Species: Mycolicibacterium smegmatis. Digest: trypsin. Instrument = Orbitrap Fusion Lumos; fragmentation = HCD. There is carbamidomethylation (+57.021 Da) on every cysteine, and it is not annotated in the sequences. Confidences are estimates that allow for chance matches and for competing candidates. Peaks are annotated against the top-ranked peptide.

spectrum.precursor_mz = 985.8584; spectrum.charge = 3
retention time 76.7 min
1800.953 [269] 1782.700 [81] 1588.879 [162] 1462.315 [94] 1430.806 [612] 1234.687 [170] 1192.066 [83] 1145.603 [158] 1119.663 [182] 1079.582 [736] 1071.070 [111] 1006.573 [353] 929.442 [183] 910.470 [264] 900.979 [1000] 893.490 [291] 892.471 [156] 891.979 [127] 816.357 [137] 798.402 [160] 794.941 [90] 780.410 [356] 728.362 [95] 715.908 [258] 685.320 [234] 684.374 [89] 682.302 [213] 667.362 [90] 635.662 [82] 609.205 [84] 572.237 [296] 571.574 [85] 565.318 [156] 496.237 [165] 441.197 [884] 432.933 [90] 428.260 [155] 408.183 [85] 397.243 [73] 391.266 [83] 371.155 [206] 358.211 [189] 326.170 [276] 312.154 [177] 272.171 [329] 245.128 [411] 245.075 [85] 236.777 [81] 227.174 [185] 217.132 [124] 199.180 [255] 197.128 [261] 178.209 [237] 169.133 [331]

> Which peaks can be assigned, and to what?
y2 +PR at 272.171 | y4 +GV at 428.260 | y5 +H at 565.318 | y7 +NT at 780.410 | y8 +L at 893.490 | y9 +I at 1006.573 | y10 +I at 1119.663 | y11 +D at 1234.687 | y13 +PV at 1430.806 | y13++ at 715.908 | y15 +GT at 1588.879 | y15++ at 794.941 | y17 +PD at 1800.953 | y17++ at 900.979 | y20++ +PFL at 1079.582 | y25+++ at 910.470 | b2 +IL at 227.174 | b6 at 667.362 | b7 +M at 798.402 | y17-H2O++ at 891.979 | y17-NH3++ at 892.471 | y20-NH3++ at 1071.070 | a2 at 199.180 | int PV-CO at 169.133 | int PV at 197.128 | int PF-CO at 217.132 | int ED at 245.075 | int PF at 245.128 | int PVD at 312.154 | int PVE at 326.170 | int PFL at 358.211 | int PDGT at 371.155 | int PVED at 441.197 | int PVEDM at 572.237

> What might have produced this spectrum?
ILPVEDMPFLPDGTPVDIILNTHGVPR - firm, 99%